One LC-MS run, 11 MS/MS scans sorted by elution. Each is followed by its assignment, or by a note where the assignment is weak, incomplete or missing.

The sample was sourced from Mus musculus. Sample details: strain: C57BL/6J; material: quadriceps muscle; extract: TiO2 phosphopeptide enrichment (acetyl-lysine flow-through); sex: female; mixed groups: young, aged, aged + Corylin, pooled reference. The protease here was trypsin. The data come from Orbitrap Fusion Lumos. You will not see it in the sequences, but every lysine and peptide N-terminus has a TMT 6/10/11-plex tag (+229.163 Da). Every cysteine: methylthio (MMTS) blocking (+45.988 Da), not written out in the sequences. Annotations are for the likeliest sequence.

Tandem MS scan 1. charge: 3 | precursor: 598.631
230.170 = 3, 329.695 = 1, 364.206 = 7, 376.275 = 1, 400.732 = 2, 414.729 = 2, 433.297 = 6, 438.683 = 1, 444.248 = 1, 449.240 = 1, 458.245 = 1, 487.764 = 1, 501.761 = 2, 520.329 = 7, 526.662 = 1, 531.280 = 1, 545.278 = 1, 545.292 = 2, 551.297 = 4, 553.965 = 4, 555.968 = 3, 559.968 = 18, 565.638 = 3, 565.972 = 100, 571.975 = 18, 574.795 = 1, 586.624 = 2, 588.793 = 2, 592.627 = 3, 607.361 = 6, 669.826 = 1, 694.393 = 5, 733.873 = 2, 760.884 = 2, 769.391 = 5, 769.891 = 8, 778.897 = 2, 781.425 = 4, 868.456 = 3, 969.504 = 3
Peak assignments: 376.28 y1 | 433.30 y2 | 520.33 y3 | 607.36 y4 | 694.39 y5 | 781.43 y6 | 868.46 y7 | 969.50 y8 | 329.70 b4^2 | 364.21 b5-H3PO4^2 | 414.73 b6-H3PO4^2 | 458.25 b7-H3PO4^2 | 501.76 b8-H3PO4^2 | 545.28 b9-H3PO4^2 | 588.79 b10-H3PO4^2 | 565.97 precursor-H3PO4^3 | 592.63 precursor-H2O^3 | 230.17 cleaved tag
Proposed sequence: NRTGS[+79.9663]TSSSSSGK (0.95)
PTMs: phosphorylation on S5
Monoisotopic mass: 1792.8722 Da
Matched intensity: 65%
Cleavages seen: 9 of 12
Protein's organism: Mus musculus

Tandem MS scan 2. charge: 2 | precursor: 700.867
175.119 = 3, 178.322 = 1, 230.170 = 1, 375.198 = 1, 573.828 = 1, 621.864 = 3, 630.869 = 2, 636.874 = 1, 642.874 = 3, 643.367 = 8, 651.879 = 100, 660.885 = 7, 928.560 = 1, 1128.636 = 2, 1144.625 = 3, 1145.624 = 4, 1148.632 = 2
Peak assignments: 175.12 y1 | 375.20 y3 | 928.56 b5-H3PO4 | 1128.64 b7-H3PO4 | 651.88 precursor-H3PO4^2 | 230.17 cleaved tag
Proposed sequence: KNSAS[+79.9663]AER (0.50); KNS[+79.9663]ASAER (0.35)
Protein's organism: Mus musculus

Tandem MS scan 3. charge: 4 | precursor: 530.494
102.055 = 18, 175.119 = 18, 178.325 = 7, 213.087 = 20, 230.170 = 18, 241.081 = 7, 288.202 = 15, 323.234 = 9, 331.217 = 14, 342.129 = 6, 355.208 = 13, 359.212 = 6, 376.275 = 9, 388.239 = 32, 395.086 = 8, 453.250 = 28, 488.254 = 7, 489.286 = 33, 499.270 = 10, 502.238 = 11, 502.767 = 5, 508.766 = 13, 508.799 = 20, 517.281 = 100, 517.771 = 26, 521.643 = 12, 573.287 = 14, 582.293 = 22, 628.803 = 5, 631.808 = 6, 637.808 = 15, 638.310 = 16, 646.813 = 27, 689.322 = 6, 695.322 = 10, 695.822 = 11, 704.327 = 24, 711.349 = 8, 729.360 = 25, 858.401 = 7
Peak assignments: 175.12 y1 | 288.20 y2 | 502.24 y8^2 | 331.22 b1 | 388.24 b2 | 517.28 b3 | 729.36 b5 | 858.40 b6 | 453.25 y8-H3PO4^2 | 517.77 y9-H3PO4^2 | 582.29 y10-H3PO4^2 | 646.81 y11-H3PO4^2 | 704.33 y12-H3PO4^2 | 499.27 b3-H2O | 711.35 b5-H2O | 489.29 a3 | 213.09 int PD | 342.13 int EPD | 102.06 E immonium | 230.17 cleaved tag
Proposed sequence: TGEPDEEEGTFRSS[+79.9663]IR (0.55); TGEPDEEEGTFRS[+79.9663]SIR (0.25); TGEPDEEEGT[+79.9663]FRSSIR (0.15)
Protein's organism: Mus musculus

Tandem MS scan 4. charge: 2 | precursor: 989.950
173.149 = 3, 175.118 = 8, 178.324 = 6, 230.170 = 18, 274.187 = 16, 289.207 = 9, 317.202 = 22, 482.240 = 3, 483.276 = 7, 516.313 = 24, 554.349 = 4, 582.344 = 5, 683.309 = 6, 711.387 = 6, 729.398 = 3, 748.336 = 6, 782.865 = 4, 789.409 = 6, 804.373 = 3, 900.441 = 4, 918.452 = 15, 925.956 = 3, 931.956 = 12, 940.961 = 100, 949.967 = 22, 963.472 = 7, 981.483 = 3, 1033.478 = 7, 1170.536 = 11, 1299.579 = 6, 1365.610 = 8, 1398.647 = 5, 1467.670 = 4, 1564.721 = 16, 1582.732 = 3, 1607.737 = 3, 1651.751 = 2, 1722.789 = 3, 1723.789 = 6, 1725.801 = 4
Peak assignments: 175.12 y1 | 274.19 y2 | 516.31 y4 | 789.41 y7 | 918.45 y8 | 1033.48 y9 | 1170.54 y10 | 1299.58 y11 | 1398.65 y12 | 317.20 b1 | 900.44 y8-H2O | 1467.67 y13-H3PO4 | 1564.72 y14-H3PO4 | 782.87 y14-H3PO4^2 | 483.28 b3-H3PO4 | 582.34 b4-H3PO4 | 711.39 b5-H3PO4 | 963.47 b7-H3PO4 | 482.24 b7-H3PO4^2 | 1365.61 b11-H3PO4 | 683.31 b11-H3PO4^2 | 1607.74 b13-H3PO4 | 804.37 b13-H3PO4^2 | 289.21 a1 | 940.96 precursor-H3PO4^2 | 230.17 cleaved tag
Proposed sequence: SPS[+79.9663]VEHDEASDLEVR (0.98)
PTMs: phosphorylation on S3
Monoisotopic mass: 1977.8884 Da
Matched intensity: 80%
Cleavages seen: 10 of 14
Protein's organism: Mus musculus

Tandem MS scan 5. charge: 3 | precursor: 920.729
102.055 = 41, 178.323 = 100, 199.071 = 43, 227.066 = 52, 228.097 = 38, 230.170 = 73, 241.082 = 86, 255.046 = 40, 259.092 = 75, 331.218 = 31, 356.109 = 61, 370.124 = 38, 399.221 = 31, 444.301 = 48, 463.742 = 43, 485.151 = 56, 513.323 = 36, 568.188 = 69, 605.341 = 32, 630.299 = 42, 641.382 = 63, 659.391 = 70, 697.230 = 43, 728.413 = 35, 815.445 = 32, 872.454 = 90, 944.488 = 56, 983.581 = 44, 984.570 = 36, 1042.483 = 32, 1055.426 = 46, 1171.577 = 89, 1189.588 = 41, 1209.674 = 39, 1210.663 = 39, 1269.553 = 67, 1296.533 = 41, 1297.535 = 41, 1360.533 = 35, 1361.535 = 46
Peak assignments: 255.05 y2 | 1360.53 y13 | 331.22 b1 | 444.30 b2 | 659.39 b4 | 1055.43 y10-CH4SO | 1296.53 y13-CH4SO | 513.32 b3-H2O | 641.38 b4-H2O | 728.41 b5-H3PO4 | 815.45 b6-H3PO4 | 944.49 b7-H3PO4 | 1189.59 b10-H3PO4 | 1269.55 b10-H2O | 399.22 int TLPS | 102.06 E immonium | 230.17 cleaved tag | 1297.54 y13-CH4SO iso1 | 1361.54 y13 iso1
Proposed sequence: TLSQS[+79.9663]SESGTLPSGPPGHTM[+15.9949]EVSC (0.60); TLSQSS[+79.9663]ESGTLPSGPPGHTM[+15.9949]EVSC (0.20); TLS[+79.9663]QSSESGTLPSGPPGHTM[+15.9949]EVSC (0.05); anything else (0.15)
Protein's organism: Mus musculus

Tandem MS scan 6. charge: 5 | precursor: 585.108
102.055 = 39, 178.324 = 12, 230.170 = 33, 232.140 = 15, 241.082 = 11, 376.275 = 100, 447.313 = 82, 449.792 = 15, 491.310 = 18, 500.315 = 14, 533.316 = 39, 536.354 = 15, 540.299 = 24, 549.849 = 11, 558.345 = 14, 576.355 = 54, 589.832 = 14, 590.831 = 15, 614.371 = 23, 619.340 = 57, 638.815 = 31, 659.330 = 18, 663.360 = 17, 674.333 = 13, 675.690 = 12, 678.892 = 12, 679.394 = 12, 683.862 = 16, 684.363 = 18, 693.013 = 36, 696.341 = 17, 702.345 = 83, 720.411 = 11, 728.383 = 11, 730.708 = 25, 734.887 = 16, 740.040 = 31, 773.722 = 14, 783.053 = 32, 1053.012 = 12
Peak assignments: 376.28 y1 | 447.31 y2 | 576.36 y3 | 638.82 b6^2 | 674.33 b7^2 | 558.35 y3-H2O | 589.83 b6-H3PO4^2 | 102.06 E immonium | 230.17 cleaved tag
Proposed sequence: TKYET[+79.9663]DAIQRTEELEEAK (0.30); TKY[+79.9663]ETDAIQRTEELEEAK (0.30); T[+79.9663]KYETDAIQRTEELEEAK (0.30)

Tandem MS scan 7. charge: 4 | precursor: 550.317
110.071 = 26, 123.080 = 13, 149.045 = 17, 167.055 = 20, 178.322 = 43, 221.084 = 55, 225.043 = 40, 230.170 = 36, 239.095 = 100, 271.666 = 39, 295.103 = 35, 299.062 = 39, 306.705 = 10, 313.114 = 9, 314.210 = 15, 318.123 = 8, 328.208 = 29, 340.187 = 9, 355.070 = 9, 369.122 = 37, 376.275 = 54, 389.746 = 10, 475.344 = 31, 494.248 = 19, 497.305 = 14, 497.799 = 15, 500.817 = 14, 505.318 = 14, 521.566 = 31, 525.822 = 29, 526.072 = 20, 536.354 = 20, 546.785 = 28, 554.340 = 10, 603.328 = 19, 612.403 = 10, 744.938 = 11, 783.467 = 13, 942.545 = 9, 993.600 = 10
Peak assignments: 376.28 y1 | 475.34 y2 | 612.40 y3 | 306.71 y3^2 | 783.47 y5 | 993.60 y7 | 497.31 y7^2 | 546.79 b7^2 | 603.33 b8^2 | 271.67 b3-H3PO4^2 | 328.21 b4-H3PO4^2 | 497.80 b7-H3PO4^2 | 554.34 b8-H3PO4^2 | 744.94 b12-H3PO4^2 | 525.82 precursor-H3PO4^4 | 340.19 int PLE | 110.07 H immonium | 230.17 cleaved tag | 526.07 precursor-H3PO4^4 iso1
Proposed sequence: RSS[+79.9663]LPLELPIGNHVK (0.75); RS[+79.9663]SLPLELPIGNHVK (0.25)
Protein's organism: Mus musculus

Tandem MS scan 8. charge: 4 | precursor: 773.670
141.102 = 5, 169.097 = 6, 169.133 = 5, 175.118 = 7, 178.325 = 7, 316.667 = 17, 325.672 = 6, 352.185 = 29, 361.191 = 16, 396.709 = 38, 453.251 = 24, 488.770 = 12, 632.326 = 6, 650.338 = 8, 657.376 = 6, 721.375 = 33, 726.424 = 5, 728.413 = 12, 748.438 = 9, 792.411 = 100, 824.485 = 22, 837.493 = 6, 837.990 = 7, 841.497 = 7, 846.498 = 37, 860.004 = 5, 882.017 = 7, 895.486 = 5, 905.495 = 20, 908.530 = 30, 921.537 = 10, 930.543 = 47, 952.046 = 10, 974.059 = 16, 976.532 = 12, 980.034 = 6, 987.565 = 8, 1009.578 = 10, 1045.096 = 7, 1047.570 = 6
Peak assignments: 175.12 y1 | 895.49 y15^2 | 650.34 b4 | 721.38 b5 | 792.41 b6 | 905.50 b7 | 976.53 b8 | 1047.57 b9 | 748.44 y13-H3PO4^2 | 846.50 y15-H3PO4^2 | 882.02 y16-H3PO4^2 | 930.54 y17-H3PO4^2 | 974.06 y18-H3PO4^2 | 1009.58 y19-H3PO4^2 | 1045.10 y20-H3PO4^2 | 632.33 b4-H2O | 657.38 b5-CH4SO | 728.41 b6-CH4SO | 841.50 b7-CH4SO | 141.10 int PA-CO | 169.10 int PA
Proposed sequence: TM[+15.9949]ATAALAASPAPVSNLQVQVLTS[+79.9663]LRR (0.35); TM[+15.9949]ATAALAASPAPVS[+79.9663]NLQVQVLTSLRR (0.35); TM[+15.9949]ATAALAASPAPVSNLQVQVLT[+79.9663]SLRR (0.20)

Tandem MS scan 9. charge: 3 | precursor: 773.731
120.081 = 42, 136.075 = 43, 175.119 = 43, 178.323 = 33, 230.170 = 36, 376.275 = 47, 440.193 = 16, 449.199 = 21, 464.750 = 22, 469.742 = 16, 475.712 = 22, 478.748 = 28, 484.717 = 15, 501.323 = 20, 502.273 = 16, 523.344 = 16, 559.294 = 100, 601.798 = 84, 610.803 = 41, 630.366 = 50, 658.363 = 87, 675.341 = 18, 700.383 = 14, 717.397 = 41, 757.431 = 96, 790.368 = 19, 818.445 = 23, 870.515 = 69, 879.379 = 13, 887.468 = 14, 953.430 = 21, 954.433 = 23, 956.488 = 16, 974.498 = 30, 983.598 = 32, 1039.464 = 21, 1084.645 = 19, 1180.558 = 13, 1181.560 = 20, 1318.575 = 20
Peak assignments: 175.12 y1 | 502.27 y4 | 559.29 y5 | 658.36 y6 | 757.43 y7 | 870.52 y8 | 983.60 y9 | 1084.65 y10 | 501.32 b3 | 630.37 b4 | 717.40 b5 | 818.45 b6 | 887.47 b7-H3PO4 | 974.50 b8-H3PO4 | 1318.58 b10-H2O | 136.08 Y immonium | 230.17 cleaved tag
Proposed sequence: ASIESTS[+79.9663]SYTLLVVGNVNR (0.45); ASIESTSS[+79.9663]YTLLVVGNVNR (0.25); ASIESTSSY[+79.9663]TLLVVGNVNR (0.20)
Protein's organism: Mus musculus

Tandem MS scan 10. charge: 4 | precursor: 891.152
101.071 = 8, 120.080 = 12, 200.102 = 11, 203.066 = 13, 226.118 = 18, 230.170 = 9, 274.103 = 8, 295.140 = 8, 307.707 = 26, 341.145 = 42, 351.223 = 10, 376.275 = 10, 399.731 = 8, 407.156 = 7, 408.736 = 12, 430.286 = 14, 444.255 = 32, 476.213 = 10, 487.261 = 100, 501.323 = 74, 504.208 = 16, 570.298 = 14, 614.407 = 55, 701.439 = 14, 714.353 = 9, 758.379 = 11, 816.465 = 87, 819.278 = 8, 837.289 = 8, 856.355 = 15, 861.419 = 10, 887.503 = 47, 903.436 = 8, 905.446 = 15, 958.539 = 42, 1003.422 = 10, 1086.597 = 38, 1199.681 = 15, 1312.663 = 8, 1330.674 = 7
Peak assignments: 487.26 y5 | 856.36 y8 | 1003.42 y9 | 430.29 b2 | 501.32 b3 | 614.41 b4 | 701.44 b5 | 816.47 b6 | 887.50 b7 | 958.54 b8 | 1086.60 b9 | 1199.68 b10 | 570.30 y6-H3PO4 | 758.38 y8-H3PO4 | 905.45 y9-H3PO4 | 1330.67 y14-H3PO4 | 200.10 int AQ | 203.07 int SD | 226.12 int PQ | 274.10 int SDA | 341.15 int PQD | 407.16 int QDY | 504.21 int PQDY | 101.07 Q immonium | 120.08 F immonium | 230.17 cleaved tag
Proposed sequence: TVAISDAAQLPQDYCTT[+79.9663]PGGTLFSTT[+79.9663]PGGTR (0.55); TVAISDAAQLPQDY[+79.9663]CTTPGGTLFSTT[+79.9663]PGGTR (0.15); TVAISDAAQLPQDYCT[+79.9663]TPGGTLFSTT[+79.9663]PGGTR (0.10); anything else (0.20)
Protein's organism: Mus musculus

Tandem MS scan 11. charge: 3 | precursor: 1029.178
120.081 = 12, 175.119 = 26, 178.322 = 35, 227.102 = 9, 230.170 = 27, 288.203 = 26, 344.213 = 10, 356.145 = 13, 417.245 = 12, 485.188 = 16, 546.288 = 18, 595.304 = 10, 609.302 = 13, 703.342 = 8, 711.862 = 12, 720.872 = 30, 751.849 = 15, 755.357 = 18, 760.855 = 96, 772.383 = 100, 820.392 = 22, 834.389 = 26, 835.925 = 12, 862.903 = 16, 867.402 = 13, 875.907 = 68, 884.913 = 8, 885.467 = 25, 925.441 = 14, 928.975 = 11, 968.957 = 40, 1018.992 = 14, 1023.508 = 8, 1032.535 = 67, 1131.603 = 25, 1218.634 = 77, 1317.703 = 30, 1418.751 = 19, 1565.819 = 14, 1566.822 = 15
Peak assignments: 175.12 y1 | 288.20 y2 | 417.25 y3 | 546.29 y4 | 772.38 y6 | 885.47 y7 | 1032.54 y8 | 1131.60 y9 | 1218.63 y10 | 1317.70 y11 | 1418.75 y12 | 1565.82 y13 | 344.21 b1 | 609.30 b6^2 | 703.34 b8^2 | 760.86 b9^2 | 834.39 b10^2 | 884.91 b11^2 | 755.36 y6-NH3 | 711.86 b9-H3PO4^2 | 751.85 b9-H2O^2 | 835.93 b11-H3PO4^2 | 875.91 b11-H2O^2 | 925.44 b12-H2O^2 | 928.98 b13-H3PO4^2 | 968.96 b13-H2O^2 | 1018.99 b14-NH3^2 | 1023.51 precursor-NH3^3 | 227.10 int PE | 356.15 int PEE | 485.19 int PEEE | 120.08 F immonium | 230.17 cleaved tag | 1566.82 y13 iso1
Proposed sequence: NKYGS[+79.9663]ETSDFTVSVFIPEEELR (0.90)
PTMs: phosphorylation on S5
Monoisotopic mass: 3084.5099 Da
Matched intensity: 88%
Cleavages seen: 15 of 21
Protein's organism: Mus musculus